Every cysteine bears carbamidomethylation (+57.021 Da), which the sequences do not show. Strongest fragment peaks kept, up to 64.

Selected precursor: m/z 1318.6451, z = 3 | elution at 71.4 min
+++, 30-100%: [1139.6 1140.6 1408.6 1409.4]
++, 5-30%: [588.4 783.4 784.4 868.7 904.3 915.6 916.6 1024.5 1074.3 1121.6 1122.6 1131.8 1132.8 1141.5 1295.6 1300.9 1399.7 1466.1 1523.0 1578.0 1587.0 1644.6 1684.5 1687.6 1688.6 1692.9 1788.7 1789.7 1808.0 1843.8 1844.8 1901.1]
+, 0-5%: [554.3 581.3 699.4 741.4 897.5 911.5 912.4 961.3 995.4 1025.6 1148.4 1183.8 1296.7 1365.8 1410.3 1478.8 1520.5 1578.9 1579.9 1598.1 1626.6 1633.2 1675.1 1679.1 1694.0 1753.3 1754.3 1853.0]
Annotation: 581.3: b5, 588.4: y4, 699.4: y11++, 783.4: b7, 868.7: y14++, 897.5: y7-H2O, 904.3: y15++ or b16++, 911.5: b8, 915.6: y7, 916.6: y7 isotope, 1024.5: b9, 1025.6: b9 isotope, 1074.3: y18++, 1121.6: b10-H2O, 1122.6: y19-H2O++ or b10-NH3, 1131.8: y19++, 1139.6: b10, 1140.6: b10 isotope, 1365.8: b12, 1399.7: y24-NH3++ or y24-H2O++, 1408.6: y24++, 1466.1: y25++, 1478.8: b13, 1520.5: b27++, 1578.0: y27-NH3++ or b14, 1626.6: b29++, 1687.6: y29++, 1692.9: b15, 1694.0: b15 isotope, 1788.7: y31++
Interpretation: HLQAMSDQLDPELVDDLLNAPQLTEHDLVDQERR - confident, 99%
PTMs: none
Error: -2.3 ppm
Cleavages seen: 15 of 33
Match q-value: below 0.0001
Measured neutral mass: 3952.913 Da
Residues whose order the peaks leave open: H1-Q3, A4-M5, S6-D7, P11-E12, V14-D15, L17-A20, P21-L23, T24-D27, L28-V29, Q31-R34

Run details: Sample organism: Cutibacterium granulosum DSM 20700. Digested with trypsin. Fragment spectra were generated by CID and measured on Orbitrap Fusion Lumos. Fragment tolerance: 0.5 m/z.